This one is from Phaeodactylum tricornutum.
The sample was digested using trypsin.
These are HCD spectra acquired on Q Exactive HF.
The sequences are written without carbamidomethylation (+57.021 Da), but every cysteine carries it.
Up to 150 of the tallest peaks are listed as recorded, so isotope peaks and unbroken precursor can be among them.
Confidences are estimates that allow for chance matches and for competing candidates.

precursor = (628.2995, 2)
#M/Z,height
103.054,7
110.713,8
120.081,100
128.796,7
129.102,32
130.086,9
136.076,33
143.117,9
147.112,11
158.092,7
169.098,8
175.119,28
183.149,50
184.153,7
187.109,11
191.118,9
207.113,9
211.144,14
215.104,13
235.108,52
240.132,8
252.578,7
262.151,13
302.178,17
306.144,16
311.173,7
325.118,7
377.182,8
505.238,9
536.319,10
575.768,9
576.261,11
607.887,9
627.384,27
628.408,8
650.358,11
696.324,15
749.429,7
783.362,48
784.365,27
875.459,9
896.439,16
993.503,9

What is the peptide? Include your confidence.
DFPLSGFTESR (prob. 0.99)

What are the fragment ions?
y1: 175.119
y2: 262.151
y6: 696.324
y7: 783.362
y8: 896.439
y9: 993.503
y1-NH3: 158.092
a2: 235.108
internal-PL-CO: 183.149
internal-PL: 211.144
internal-GFT: 306.144
immonium F: 120.081
internal-PL-CO iso1: 184.153
y7 iso1: 784.365

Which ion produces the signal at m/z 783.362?
The ion observed at m/z 783.362 is y7. It represents the last 7 residues (SGFTESR), charge 1+.